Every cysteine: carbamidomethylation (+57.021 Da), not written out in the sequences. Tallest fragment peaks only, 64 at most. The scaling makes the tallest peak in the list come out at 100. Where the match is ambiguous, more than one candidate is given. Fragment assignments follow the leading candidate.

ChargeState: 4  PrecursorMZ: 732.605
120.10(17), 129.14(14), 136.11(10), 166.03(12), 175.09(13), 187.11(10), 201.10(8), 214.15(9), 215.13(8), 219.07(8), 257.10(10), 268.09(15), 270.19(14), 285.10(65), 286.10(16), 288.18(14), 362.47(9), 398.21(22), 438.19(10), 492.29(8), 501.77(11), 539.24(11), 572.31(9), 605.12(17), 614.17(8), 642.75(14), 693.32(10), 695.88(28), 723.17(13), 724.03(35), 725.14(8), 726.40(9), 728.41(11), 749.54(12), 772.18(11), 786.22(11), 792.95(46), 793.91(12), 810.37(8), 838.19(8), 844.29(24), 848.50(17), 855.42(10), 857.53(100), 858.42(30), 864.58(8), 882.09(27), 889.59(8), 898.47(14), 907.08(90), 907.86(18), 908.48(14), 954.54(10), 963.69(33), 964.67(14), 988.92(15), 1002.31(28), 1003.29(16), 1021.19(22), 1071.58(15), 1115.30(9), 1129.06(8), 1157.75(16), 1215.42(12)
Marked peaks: F immonium = 120.10; y1 = 175.09; a2 = 257.10; y2-H2O or y4++ = 270.19; b2 = 285.10; y2 = 288.18; b3 = 398.21; b9++ = 501.77; y4 = 539.24; y15+++ or b16-H2O+++ = 605.12; b5 = 614.17; y16+++ = 642.75; y6 = 724.03; y6 iso1 = 725.14; precursor-H2O++++ = 728.41; y12++ = 749.54; b14++ or y20+++ = 772.18; b7 = 786.22; y13++ = 792.95; b15++ or y22-H2O+++ = 838.19; y22+++ = 844.29; y14++ = 857.53; y15++ = 907.08; y16++ = 963.69; b9 = 1002.31; b9 iso1 = 1003.29; y17++ = 1021.19; y18++ = 1071.58; b10 = 1115.30; y19++ = 1129.06; y20++ = 1157.75; y21++ = 1215.42
Interpretation: FHLTDGDTDIVESLMRDEEGKHNLR [0.99]
Modified residues: none
Molecular formula: C123H195N37O44S
Intensity explained: 64%
Backbone bonds with an ion: 16 of 24
Protein match: RNA-binding protein spenito (nito, Q7KMJ6)
Position in protein: 650-674
Residues the ladder does not order: F1-H2, L14-E19, G20-K21, H22-N23

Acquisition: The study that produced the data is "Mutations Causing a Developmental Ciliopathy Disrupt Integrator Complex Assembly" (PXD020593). The study covers Drosophila melanogaster and Homo sapiens. Sample details: strain: S2. The proteins had been digested by trypsin. The instrument was Orbitrap Fusion. Fragment masses are of low resolution, good to about 0.5 m/z.